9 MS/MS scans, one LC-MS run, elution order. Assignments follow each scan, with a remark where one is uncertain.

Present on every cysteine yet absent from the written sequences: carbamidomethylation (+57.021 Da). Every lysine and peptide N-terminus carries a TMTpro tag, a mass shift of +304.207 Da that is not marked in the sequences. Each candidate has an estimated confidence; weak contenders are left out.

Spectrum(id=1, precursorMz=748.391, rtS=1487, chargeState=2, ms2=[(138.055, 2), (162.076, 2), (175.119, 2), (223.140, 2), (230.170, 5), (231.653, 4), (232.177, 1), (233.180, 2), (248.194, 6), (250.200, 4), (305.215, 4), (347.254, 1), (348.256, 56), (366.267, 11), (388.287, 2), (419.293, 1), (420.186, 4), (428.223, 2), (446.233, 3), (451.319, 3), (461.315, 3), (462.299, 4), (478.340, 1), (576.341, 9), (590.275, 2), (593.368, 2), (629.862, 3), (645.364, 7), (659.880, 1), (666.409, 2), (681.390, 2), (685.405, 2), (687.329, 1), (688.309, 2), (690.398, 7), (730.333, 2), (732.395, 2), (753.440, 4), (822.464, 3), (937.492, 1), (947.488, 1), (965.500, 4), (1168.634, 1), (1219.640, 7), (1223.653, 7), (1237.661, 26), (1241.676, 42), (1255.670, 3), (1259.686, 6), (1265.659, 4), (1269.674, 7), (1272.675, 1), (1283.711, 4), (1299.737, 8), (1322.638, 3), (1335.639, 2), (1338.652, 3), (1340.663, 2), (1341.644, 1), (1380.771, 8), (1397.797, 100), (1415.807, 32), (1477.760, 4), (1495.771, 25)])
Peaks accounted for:
y1 +K 451.32
y4 +GGT 666.41
y5 +S 753.44
b1 +R 461.32
b2 +D 576.34
y6-98 822.46
y7-98 937.49
b3-98 645.36
b4-98 732.40
b7-98 947.49
p 1495.77
whole tag 305.22
First choice: RDS(ph)SGGTK
Probability: 0.90

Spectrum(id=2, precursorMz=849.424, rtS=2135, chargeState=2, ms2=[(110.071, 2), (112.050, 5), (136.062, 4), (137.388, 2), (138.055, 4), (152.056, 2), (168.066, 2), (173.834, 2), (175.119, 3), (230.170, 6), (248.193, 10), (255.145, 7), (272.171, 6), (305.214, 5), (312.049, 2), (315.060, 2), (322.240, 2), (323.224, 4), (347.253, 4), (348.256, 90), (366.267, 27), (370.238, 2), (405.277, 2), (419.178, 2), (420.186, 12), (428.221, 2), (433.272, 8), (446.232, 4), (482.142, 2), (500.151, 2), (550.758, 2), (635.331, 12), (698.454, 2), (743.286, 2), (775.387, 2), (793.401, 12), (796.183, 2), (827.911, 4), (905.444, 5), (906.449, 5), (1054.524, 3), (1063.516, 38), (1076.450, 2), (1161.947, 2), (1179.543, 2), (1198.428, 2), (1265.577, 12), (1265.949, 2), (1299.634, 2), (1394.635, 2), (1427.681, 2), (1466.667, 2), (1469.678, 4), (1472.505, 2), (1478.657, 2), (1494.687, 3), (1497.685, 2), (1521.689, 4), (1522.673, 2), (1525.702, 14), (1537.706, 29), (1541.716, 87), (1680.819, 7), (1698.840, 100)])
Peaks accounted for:
y1 +R 175.12
y2 +P 272.17
y8 905.44
y10 +GT 1063.52
y12 +SD 1265.58
b1 +Q 433.27
b3 +SD 635.33
b5 +GT 793.40
y2-17 255.15
b5-18 775.39
a1 405.28
whole tag 305.21
y8 iso1 906.45
First choice: QSDGTPYSSAQPR
Probability: 0.90

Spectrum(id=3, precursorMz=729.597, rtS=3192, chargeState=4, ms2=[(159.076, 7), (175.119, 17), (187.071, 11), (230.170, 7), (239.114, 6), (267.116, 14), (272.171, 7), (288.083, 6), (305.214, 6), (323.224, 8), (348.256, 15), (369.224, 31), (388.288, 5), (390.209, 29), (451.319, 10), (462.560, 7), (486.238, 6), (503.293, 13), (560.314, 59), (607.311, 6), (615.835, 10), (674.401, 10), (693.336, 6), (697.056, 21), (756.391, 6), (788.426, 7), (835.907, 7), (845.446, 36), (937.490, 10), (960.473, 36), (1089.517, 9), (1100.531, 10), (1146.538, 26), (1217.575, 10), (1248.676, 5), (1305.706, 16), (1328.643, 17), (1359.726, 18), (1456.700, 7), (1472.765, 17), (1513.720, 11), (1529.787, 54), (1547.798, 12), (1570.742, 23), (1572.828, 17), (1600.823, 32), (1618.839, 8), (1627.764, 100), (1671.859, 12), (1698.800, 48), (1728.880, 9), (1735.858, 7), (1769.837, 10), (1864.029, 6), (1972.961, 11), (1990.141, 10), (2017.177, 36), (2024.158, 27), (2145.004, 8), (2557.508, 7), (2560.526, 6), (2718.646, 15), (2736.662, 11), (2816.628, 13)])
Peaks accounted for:
y1 +R 175.12
y4 +GSA 390.21
y5 +L 503.29
y6 +G 560.31
y8 +DL 788.43
y9 +G 845.45
y10 +D 960.47
y11 +E 1089.52
y12 +G 1146.54
y13 +A 1217.58
b6 1100.53
b7^2 +L 607.31
b8 +D 1328.64
b9^2 +G 693.34
b9^3 462.56
b10 +A 1456.70
b10^3 486.24
b11 +G 1513.72
b12 +G 1570.74
b13 +G 1627.76
b14 +A 1698.80
b15 +A 1769.84
b8-98^2 615.84
b12-98 1472.77
b13-98 1529.79
b14-98 1600.82
b15-98 1671.86
b16-98 1728.88
b18-98 1972.96
b20-98 2145.00
SA internal 159.08
GE internal 187.07
DGD internal 288.08
whole tag 305.21
First choice: HRST(ph)PHLDGAGGGAAGEDGDLGLGSAR
Probability: 0.80
Other contenders: HRS(ph)TPHLDGAGGGAAGEDGDLGLGSAR - 0.20

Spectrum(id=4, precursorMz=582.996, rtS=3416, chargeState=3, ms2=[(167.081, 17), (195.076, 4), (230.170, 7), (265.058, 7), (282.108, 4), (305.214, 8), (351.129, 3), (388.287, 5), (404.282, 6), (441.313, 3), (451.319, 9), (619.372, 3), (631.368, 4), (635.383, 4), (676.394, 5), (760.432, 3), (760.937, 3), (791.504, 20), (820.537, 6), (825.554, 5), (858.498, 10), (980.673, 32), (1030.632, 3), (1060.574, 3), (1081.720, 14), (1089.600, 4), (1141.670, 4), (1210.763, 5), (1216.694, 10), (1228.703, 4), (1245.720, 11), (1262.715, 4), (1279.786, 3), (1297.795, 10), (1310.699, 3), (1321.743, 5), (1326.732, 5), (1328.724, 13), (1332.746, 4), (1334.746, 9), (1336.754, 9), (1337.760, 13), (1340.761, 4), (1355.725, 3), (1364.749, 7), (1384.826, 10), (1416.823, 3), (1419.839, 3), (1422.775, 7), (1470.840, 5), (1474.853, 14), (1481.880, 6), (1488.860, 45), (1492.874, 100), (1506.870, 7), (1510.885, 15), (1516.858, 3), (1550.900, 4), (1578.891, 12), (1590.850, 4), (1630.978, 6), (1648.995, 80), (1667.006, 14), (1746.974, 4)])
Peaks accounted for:
y1 +K 451.32
y4 +PSR 791.50
b1 +V 404.28
b4 +SGA 619.37
b5 +G 676.39
y7-98 1030.63
y10-98 1245.72
b7-98 858.50
p 1746.97
whole tag 305.21
First choice: VSGAGLS(ph)PSRK
Probability: 0.90

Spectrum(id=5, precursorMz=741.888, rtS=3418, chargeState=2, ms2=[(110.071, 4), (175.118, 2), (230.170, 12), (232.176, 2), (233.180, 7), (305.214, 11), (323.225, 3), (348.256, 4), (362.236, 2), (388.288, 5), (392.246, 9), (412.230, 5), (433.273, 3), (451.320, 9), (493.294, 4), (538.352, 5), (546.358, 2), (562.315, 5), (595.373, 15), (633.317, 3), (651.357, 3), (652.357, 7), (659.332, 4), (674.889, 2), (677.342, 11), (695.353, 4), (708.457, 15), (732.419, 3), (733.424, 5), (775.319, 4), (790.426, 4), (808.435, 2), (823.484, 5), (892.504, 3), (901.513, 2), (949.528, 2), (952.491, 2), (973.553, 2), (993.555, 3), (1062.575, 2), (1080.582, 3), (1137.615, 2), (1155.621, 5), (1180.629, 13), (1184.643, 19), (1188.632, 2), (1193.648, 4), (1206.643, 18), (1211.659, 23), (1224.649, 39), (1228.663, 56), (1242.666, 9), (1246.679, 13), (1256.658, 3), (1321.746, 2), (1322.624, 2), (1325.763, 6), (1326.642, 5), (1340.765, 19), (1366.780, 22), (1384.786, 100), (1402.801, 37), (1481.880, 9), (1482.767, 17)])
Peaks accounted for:
y1 +K 451.32
y2 +S 538.35
y3 +G 595.37
y4 +I 708.46
y5 +D 823.48
b1 +S 392.25
b2 +T 493.29
b4 +S(ph)D 775.32
y6-98 892.50
y7-98 993.56
b3-98 562.32
b4-98 677.34
b5-98 790.43
p 1482.77
whole tag 305.21
First choice: STS(ph)DIGSK
Probability: 0.90

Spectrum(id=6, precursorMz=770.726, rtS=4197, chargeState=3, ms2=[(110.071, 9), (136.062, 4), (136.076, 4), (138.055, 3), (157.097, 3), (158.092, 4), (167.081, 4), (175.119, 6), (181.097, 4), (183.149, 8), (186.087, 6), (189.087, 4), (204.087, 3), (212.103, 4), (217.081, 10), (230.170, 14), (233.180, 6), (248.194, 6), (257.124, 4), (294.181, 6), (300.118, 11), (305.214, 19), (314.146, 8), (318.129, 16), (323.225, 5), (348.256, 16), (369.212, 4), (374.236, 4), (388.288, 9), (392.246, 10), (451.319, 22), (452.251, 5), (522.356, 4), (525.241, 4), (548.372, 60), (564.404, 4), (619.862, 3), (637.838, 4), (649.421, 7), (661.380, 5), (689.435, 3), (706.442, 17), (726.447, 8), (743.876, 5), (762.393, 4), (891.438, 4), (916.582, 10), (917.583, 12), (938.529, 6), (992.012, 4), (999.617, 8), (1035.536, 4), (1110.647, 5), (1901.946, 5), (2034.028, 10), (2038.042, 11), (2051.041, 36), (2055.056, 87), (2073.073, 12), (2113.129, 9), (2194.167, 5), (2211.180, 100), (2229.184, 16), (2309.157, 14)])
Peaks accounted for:
y1 +K 451.32
y3 +FQ 726.45
y5 +PD 938.53
y8^2 +LRN 661.38
b1 +S 392.25
y6-17 1035.54
b5-98 762.39
b6-98 891.44
b9-98^2 637.84
b11-98^2 743.88
whole tag 305.21
First choice: SAS(ph)TEELRNPDFQK
Probability: 0.60
Other contenders: SAST(ph)EELRNPDFQK - 0.25; S(ph)ASTEELRNPDFQK - 0.05

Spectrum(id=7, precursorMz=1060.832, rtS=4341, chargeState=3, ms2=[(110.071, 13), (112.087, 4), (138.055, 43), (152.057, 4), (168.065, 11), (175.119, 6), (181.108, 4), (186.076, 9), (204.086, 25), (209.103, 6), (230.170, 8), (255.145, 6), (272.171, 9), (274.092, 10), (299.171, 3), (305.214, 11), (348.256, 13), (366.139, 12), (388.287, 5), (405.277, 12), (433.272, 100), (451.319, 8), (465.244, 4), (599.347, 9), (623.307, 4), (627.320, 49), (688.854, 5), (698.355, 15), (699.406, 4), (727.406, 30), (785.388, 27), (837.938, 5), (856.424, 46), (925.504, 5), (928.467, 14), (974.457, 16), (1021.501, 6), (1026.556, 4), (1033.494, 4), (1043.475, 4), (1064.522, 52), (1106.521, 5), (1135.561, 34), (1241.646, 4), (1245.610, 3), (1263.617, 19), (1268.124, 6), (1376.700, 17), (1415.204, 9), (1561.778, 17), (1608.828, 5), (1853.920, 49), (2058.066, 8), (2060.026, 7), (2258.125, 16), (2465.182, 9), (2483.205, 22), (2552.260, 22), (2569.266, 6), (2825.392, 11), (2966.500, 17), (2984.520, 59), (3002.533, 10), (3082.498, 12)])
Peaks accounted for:
y1 +R 175.12
y2 +P 272.17
y6 627.32
y7 +A 698.36
y8 +S 785.39
y9 +A 856.42
y11 +HA 1064.52
y12 +A 1135.56
y13 +Q 1263.62
y14 +L 1376.70
y14^2 688.85
y16 +GQ 1561.78
y17^2 +L 837.94
b1 +Q 433.27
y2-17 255.15
y13-18 1245.61
y13-18^2 623.31
y21-98 2060.03
y23-98 2258.13
b3-98 599.35
b4-98 727.41
b6-98 925.50
b7-98 1026.56
b7-18 1106.52
b9-98 1241.65
a1 405.28
AH-28 internal 181.11
AH internal 209.10
LGQ internal 299.17
H immonium 110.07
R-17 immonium 112.09
whole tag 305.21
First choice: QPS(ph)QPTTSQS(ph)LGQLQAHAASAPGSNPR
Probability: 0.90
Other contenders: QPS(ph)QPTTS(ph)QSLGQLQAHAASAPGSNPR - 0.05

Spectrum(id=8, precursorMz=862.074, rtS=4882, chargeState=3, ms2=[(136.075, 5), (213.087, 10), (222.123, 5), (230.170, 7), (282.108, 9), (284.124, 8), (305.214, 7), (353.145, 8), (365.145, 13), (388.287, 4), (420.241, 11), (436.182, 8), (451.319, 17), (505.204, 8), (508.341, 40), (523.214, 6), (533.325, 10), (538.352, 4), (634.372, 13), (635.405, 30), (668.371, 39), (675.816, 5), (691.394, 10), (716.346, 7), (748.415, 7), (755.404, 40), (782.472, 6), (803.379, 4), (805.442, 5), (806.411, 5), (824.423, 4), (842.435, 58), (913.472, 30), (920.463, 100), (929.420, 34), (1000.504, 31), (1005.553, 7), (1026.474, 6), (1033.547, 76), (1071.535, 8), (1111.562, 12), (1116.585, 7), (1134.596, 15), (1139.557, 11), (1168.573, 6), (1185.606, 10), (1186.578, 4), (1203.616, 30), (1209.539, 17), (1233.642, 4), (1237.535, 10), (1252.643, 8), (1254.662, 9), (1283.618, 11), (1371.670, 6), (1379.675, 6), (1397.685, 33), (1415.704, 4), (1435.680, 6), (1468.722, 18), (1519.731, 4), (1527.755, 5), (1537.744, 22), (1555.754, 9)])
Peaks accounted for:
y1 +K 451.32
y2 +G 508.34
y3 +C 668.37
y4 +S 755.40
y5 +S 842.44
y6 +A 913.47
y7 +S 1000.50
y8 +A 1071.54
y9 +D 1186.58
y10 +P 1283.62
b1 +D 420.24
b2 +L 533.33
b3 +T 634.37
b4 +G 691.39
b5 +G 748.42
b6 +G 805.44
b7 +D 920.46
b8 +L 1033.55
b9 +T 1134.60
y5-18 824.42
b9-18 1116.59
b10-98 1203.62
b12-98 1415.70
a8 1005.55
PD internal 213.09
PDA internal 284.12
whole tag 305.21
First choice: DLTGGGDLTS(ph)PDASASSCGK
Probability: 0.99

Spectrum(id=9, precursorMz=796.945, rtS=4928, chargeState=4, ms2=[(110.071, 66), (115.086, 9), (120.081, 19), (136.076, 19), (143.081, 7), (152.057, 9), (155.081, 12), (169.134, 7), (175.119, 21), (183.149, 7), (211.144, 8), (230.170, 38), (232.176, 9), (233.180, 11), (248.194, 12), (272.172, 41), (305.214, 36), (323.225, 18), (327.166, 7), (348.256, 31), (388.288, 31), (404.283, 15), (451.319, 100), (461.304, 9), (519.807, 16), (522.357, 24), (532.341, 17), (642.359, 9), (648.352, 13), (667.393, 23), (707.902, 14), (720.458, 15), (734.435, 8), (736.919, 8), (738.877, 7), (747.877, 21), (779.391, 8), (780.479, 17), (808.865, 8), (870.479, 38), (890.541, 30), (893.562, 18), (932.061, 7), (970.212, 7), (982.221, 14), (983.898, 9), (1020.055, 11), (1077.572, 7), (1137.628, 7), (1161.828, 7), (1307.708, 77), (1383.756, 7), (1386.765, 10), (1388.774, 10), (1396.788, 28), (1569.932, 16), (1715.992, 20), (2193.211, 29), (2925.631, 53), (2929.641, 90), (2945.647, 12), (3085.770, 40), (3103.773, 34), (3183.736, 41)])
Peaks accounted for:
y1 +K 451.32
y3 +TD 667.39
y4 +I 780.48
y5 +I 893.56
y7 +ED 1137.63
y8 +K 1569.93
y10^2 +PI 890.54
b4^2 519.81
y11-98^2 932.06
b7-98 1307.71
whole tag 305.21
First choice: GKEDEGT(ph)PIKEDIITDK
Probability: 0.99

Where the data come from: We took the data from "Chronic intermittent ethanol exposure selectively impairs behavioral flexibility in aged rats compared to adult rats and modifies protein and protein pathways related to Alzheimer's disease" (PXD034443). The sample originates from Rattus norvegicus. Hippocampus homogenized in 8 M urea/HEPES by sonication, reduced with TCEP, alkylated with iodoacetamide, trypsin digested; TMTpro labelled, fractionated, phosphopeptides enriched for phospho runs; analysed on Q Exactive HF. Sample details: material: hippocampus; time: aged (70 weeks old at start); extract: phosphopeptide enrichment; tmt mix: ethanol gavage and water gavage rats; fraction: 5. Protease for the digest: trypsin. The spectra were recorded on Q Exactive HF.